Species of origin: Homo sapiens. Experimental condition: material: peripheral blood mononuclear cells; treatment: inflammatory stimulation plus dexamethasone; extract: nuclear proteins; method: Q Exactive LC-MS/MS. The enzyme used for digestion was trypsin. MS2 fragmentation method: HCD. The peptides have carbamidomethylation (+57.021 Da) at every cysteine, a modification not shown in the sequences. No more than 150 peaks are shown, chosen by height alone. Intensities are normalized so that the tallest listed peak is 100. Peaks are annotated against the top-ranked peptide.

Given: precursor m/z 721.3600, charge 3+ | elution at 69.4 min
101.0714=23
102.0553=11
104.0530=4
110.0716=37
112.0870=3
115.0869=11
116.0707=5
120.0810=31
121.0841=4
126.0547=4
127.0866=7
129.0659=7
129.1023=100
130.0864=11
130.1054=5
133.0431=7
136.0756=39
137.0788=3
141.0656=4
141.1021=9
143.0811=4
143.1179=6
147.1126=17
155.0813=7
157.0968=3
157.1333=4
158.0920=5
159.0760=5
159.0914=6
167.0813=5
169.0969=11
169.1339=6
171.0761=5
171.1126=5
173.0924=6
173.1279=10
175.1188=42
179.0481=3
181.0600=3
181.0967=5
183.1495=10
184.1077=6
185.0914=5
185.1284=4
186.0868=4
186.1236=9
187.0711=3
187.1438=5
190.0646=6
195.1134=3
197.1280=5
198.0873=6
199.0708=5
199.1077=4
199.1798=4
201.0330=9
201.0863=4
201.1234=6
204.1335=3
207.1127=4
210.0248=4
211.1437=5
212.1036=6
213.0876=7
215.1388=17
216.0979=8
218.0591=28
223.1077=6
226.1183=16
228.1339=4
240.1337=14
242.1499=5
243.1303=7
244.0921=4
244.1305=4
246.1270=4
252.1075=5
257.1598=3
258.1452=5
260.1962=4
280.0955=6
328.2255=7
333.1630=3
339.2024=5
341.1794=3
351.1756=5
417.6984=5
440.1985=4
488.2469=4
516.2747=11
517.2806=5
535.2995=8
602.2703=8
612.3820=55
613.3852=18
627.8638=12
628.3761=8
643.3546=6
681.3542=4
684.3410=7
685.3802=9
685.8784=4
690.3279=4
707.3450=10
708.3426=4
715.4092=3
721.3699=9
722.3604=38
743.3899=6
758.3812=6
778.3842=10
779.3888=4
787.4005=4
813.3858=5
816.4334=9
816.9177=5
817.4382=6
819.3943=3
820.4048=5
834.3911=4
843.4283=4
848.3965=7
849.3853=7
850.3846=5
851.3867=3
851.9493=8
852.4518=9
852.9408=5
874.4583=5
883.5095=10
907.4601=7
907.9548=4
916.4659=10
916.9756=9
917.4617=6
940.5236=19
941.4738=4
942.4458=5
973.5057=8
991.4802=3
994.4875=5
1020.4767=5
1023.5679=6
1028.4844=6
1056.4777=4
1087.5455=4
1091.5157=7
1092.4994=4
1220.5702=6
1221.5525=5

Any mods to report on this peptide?
Nope.

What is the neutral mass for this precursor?
2161.058 Da; that is (m/z − 1.00728) times 3.

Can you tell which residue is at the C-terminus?
Arginine, symbol R.

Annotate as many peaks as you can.
y1 +R = 175.1188, y5 = 612.3820, y7 +RD = 883.5095, y11^2 = 627.8638, y12^2 +D = 685.3802, y14^2 +FD = 816.4334, y15^2 +A = 851.9493, y16^2 +E = 916.4659, b2 +GC = 218.0591, b18^2 = 994.4875, y1-NH3 = 158.0920, y2-NH3 = 257.1598, y15-NH3^2 = 843.4283, y16-H2O^2 = 907.4601, a2 = 190.0646, internal PQL = 339.2024, imm. Q = 101.0714, imm. E = 102.0553, imm. R-NH3 = 112.0870, imm. F = 120.0810, imm. C(cam) = 133.0431, imm. F M+1 = 121.0841, y5 M+1 = 613.3852, y12^2 M+1 = 685.8784, y15^2 M+1 = 852.4518, y16-H2O^2 M+1 = 907.9548, y16^2 M+1 = 916.9756

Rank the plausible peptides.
{"GCIEAFDDSGKVRDPQLVR": "confident, 99%"}

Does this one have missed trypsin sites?
2 missed, following K11 and R13.

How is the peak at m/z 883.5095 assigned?
m/z 883.5095 = y7; the last 7 residues (RDPQLVR), charge 1+.

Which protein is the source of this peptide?
RAS guanyl-releasing protein 2 (RASGRP2, Q7LDG7), residues 19 to 37.

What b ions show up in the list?
b2 and b18.